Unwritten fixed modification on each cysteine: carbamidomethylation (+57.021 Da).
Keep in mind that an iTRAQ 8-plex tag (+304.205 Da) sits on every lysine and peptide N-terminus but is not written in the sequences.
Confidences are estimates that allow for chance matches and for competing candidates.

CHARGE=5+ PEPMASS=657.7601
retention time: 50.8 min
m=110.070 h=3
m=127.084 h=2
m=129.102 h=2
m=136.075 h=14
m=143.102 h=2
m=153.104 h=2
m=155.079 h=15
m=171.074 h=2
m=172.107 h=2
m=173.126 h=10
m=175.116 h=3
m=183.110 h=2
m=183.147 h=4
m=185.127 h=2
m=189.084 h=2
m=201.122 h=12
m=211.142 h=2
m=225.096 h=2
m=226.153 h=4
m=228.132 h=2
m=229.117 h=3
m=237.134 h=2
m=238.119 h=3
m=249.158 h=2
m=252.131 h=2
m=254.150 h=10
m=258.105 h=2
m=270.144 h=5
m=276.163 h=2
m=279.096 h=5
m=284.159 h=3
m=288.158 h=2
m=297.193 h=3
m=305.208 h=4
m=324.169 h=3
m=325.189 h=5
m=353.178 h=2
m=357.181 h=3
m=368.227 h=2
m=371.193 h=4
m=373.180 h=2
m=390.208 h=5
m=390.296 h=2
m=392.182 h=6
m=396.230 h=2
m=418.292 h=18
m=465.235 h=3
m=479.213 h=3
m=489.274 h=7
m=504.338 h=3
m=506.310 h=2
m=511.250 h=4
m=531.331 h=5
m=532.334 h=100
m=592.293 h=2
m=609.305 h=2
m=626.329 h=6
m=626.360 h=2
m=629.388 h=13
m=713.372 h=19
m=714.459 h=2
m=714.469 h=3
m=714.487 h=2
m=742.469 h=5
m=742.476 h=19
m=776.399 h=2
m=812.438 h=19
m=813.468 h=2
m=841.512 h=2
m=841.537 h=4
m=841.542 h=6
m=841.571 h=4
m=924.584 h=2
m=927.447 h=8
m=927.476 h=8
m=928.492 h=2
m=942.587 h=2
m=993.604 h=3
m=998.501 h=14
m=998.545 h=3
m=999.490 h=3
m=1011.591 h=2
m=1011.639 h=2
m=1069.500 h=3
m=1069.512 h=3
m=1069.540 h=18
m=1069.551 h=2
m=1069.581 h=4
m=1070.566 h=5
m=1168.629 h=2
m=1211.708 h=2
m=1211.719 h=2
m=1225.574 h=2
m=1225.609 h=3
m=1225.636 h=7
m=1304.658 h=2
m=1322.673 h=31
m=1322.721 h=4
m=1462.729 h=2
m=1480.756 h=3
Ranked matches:
  LNPLVTSLSLYDIAGTPGVAADVSHVNTR (secure)
Precursor mass error: -2.4 ppm
From protein: Malate dehydrogenase (Ahy_B03g066347, A0A445A3S6)
Precursor neutral mass: 3283.764 Da
Order not fixed by the main ion series: S7-I13, G15-T16
Assigned peaks: H immonium = 110.070; Y immonium = 136.075; internal PG = 155.079; internal VT-CO = 173.126; y1 = 175.116; internal VT-H2O = 183.110; internal PL-CO = 183.147; internal IA = 185.127; internal VT = 201.122; internal PL = 211.142; internal SH = 225.096; internal GVA = 228.132; internal DI = 229.117; internal HV = 237.134; internal PGV = 254.150; internal AAD = 258.105; y2 = 276.163; internal YD = 279.096; internal NPL = 325.189; y6^2 = 357.181; y3-NH3 = 373.180; y3 = 390.208; a1 = 390.296; internal LYD = 392.182; b1 = 418.292; internal SLYD = 479.213; y4 = 489.274; a2 = 504.338; internal PGVAAD = 511.250; b2 = 532.334; y5-NH3 = 609.305; y5 = 626.329; b3 = 629.388; y6 = 713.372; b4 = 742.476; y16^2 = 776.399; y7 = 812.438; b5 = 841.542; b6-H2O = 924.584; y8 = 927.476; b6 = 942.587; y9 = 998.501; y10 = 1069.540; y11 = 1168.629; b9-H2O = 1211.719; y12 = 1225.636; y13-H2O = 1304.658; y13 = 1322.673; y15-H2O = 1462.729; y15 = 1480.756

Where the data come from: The sample was taken from Arachis hypogaea. Experimental condition: run type: fraction series; material: shell; extract: high-pH reversed-phase peptide fraction; itraq channels: mixed treatment conditions. Digestion enzyme: trypsin. MS instrument: TripleTOF 5600.